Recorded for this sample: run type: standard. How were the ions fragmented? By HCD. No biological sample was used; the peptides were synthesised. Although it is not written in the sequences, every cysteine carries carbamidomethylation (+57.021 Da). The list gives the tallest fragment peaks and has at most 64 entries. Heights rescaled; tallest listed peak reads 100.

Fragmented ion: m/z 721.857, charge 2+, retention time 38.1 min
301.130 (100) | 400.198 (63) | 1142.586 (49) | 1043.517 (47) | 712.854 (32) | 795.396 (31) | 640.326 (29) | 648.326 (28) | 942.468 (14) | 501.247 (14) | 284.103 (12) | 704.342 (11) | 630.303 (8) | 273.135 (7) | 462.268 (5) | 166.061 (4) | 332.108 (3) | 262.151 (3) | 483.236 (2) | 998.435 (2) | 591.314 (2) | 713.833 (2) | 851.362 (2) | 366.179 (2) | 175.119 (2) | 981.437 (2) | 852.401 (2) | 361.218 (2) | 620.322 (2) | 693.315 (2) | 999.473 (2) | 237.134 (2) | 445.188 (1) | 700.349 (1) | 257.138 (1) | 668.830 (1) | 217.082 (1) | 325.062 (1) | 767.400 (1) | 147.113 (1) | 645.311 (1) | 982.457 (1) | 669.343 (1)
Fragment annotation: 175.119 (y1 +R), 262.151 (y2 +S), 361.218 (y3 +V), 462.268 (y4 +T), 591.314 (y5 +E), 942.468 (y8 +FFG), 1043.517 (y9 +T), 1142.586 (y10 +V), 640.326 (y11^2+ +H), 301.130 (b2 +YH), 400.198 (b3 +V), 501.247 (b4 +T), 852.401 (b7 +FFG), 483.236 (b4-H2O), 630.303 (b5-H2O), 273.135 (a2), 712.854 (p-H2O^2+), 237.134 (int. HV)
Hits:
* YHVTFFGETVSR, 99%
Share of listed intensity explained: 76% | Cleavages seen: 9 of 11